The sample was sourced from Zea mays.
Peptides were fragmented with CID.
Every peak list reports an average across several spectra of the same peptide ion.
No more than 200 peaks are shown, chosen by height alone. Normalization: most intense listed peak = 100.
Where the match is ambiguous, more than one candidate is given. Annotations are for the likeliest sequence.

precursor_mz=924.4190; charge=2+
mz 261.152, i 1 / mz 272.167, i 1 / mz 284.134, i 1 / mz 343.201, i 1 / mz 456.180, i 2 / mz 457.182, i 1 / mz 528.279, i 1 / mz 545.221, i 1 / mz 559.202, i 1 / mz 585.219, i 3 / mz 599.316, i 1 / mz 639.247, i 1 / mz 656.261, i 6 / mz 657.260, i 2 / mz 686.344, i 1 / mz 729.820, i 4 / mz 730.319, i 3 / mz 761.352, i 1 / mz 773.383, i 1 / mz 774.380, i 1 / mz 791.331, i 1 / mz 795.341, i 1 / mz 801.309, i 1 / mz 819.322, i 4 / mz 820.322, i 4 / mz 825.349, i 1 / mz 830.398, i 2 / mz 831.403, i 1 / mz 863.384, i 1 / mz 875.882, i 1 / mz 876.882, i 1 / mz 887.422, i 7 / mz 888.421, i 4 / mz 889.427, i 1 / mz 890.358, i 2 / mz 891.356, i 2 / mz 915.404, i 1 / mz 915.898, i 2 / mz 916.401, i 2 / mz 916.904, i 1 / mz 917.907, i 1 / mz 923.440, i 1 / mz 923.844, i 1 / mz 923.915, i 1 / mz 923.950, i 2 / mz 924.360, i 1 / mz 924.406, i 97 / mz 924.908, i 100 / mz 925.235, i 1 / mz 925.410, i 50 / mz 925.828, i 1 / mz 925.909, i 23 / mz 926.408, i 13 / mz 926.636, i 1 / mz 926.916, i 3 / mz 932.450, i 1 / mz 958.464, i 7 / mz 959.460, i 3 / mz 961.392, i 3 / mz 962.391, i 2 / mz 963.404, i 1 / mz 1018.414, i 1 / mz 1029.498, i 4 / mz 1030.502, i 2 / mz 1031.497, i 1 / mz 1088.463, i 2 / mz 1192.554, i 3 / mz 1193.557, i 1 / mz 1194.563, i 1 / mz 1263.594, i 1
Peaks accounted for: y2+ (272.167), y3+ (343.201), y5+ (528.279), y6+ (599.316), y7+ (686.344), y8+ (773.383), y9+ (830.398), y10+ (887.422), y11+ (958.464), y12+ (1029.498), y13+ (1192.554), y14+ (1263.594), y18++ (875.882), b2+ (284.134), b4+ (456.180), b5+ (585.219), b6+ (656.261), b7+ (819.322), b8+ (890.358), b9+ (961.392), b10+ (1018.414), b7-H2O+ (801.309), a7+ (791.331), p-H2O++ (915.404), p-NH3++ (915.898), p++ (924.406), b4+ iso1 (457.182), b6+ iso1 (657.260), y8+ iso1 (774.380), b7+ iso1 (820.322), y9+ iso1 (831.403), y10+ iso1 (888.421), y10+ iso2 (889.427), b8+ iso1 (891.356), p-NH3++ iso1 (916.401), p-NH3++ iso2 (916.904), p++ iso1 (924.908), p++ iso2 (925.410), p++ iso3 (925.909), y11+ iso1 (959.460), b9+ iso1 (962.391), b9+ iso2 (963.404), y12+ iso1 (1030.502), y12+ iso2 (1031.497), y13+ iso1 (1193.557), y13+ iso2 (1194.563)
Proposed peptides:
* PWGDEAYAAGGSSAANAPR	firm, 99%
Modified residues: none; Monoisotopic mass: 1846.8234 Da; Bonds covered: 15 of 18